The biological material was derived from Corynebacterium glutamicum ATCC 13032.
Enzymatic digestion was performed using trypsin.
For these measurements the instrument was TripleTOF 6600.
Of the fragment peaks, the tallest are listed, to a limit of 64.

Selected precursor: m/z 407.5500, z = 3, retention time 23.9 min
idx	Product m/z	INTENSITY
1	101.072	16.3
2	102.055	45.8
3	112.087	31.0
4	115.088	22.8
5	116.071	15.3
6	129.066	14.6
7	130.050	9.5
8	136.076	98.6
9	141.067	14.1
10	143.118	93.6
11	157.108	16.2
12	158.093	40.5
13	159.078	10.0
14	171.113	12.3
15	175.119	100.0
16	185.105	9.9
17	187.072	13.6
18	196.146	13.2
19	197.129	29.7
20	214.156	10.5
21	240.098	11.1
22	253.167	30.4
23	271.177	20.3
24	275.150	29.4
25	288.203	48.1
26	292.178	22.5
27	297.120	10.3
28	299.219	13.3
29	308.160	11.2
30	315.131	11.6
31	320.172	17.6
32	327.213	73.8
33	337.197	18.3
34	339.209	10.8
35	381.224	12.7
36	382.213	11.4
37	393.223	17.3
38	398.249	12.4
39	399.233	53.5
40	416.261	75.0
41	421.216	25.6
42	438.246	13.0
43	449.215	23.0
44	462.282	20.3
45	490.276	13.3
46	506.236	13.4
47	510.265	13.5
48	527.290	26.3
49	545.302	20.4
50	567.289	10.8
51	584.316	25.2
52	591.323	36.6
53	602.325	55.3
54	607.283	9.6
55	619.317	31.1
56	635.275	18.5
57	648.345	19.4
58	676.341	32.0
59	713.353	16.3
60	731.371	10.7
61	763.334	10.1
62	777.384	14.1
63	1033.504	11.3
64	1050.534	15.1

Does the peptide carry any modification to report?
Negative.

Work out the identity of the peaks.
175.12 (y1) | 288.20 (y2) | 416.26 (y3) | 545.30 (y4) | 602.33 (y5) | 731.37 (y6) | 1050.53 (y8) | 171.11 (b2) | 327.21 (b3) | 490.28 (b4) | 619.32 (b5) | 676.34 (b6) | 157.11 (y1-H2O) | 158.09 (y1-NH3) | 271.18 (y2-NH3) | 398.25 (y3-H2O) | 399.23 (y3-NH3) | 527.29 (y4-H2O) | 584.32 (y5-H2O) | 713.35 (y6-H2O) | 1033.50 (y8-NH3) | 143.12 (a2) | 299.22 (a3) | 462.28 (a4) | 591.32 (a5) | 648.35 (a6) | 159.08 (int EG-CO) | 187.07 (int EG) | 292.18 (int RY-CO) | 297.12 (int GEQ-H2O) | 315.13 (int GEQ) | 320.17 (int RY) | 449.22 (int RYE) | 506.24 (int RYEG) | 101.07 (immonium Q) | 102.06 (immonium E) | 112.09 (immonium R-NH3) | 136.08 (immonium Y)

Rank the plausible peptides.
GIRYEGEQIR [99%]

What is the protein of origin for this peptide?
Large ribosomal subunit protein uL6 (rplF, Q8NSX7), residues 161 to 170.

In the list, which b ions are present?
b2, b3, b4, b5 and b6.

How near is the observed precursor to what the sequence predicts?
Using the theoretical m/z of 407.5509, one obtains an error of -2.3 ppm.

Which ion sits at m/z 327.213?
The peak at m/z 327.213 belongs to b3, i.e. the first 3 residues (GIR), charge 1+.